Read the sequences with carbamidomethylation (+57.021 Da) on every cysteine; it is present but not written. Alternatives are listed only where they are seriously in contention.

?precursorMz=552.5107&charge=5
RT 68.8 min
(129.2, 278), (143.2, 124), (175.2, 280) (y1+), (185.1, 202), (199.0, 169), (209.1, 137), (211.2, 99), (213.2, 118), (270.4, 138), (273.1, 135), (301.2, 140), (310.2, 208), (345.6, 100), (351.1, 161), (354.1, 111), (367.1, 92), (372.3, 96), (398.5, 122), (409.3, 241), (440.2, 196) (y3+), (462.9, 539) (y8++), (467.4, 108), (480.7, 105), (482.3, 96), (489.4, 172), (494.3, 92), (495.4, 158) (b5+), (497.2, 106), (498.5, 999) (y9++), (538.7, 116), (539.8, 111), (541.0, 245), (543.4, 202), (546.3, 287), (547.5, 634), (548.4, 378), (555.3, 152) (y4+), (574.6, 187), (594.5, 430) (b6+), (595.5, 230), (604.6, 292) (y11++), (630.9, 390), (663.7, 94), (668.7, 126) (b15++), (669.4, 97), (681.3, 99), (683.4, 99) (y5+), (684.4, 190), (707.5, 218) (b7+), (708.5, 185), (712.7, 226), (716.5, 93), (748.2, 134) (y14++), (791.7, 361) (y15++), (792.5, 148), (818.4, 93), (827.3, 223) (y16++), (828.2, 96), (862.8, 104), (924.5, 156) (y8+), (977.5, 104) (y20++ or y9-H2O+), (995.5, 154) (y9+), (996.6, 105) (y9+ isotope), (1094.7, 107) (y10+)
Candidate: GKPIVVLVN[Deamidated]GGAASASEIVAGALQDHKR
P(correct): 35%

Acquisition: Species sampled: Methylorubrum extorquens PA1. Sample conditions: strain: PA1; material: bacterial cells; setting: in planta (Arabidopsis thaliana phyllosphere). Digestion protease: trypsin. MS2 spectra: HCD, acquired on Orbitrap Fusion. Fragment m/z values are accurate only to about 0.5.